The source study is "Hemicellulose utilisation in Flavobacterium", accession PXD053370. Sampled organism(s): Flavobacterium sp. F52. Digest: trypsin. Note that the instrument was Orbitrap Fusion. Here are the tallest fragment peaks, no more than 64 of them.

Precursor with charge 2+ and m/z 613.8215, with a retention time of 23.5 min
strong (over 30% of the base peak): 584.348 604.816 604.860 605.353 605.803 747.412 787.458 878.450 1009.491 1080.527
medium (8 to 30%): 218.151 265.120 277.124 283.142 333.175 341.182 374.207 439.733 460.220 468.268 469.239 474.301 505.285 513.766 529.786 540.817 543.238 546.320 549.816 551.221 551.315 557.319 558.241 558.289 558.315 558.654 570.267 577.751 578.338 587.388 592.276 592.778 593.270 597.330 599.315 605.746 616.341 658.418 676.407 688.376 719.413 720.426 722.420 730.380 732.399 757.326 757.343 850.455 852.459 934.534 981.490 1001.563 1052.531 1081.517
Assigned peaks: 218.151 = y2 | 584.348 = b5 | 747.412 = b6 | 374.207 = b6++ | 878.450 = b7 | 439.733 = b7++ | 1009.491 = b8 | 1080.527 = b9 | 1052.531 = y9-H2O | 730.380 = b6-NH3 | 719.413 = a6 | 850.455 = a7 | 981.490 = a8 | 604.816 = precursor-H2O++
Likeliest peptide: RITVNYMMAK
Est. probability: 98%
Other possibilities: none close
Modified residues: none
Molecular formula: C53H91N15O14S2
Precursor mass error: -2.2 ppm
Explained intensity: 42%
Backbone bonds with an ion: 5 of 9
Order not shown by the fragments: R1-N5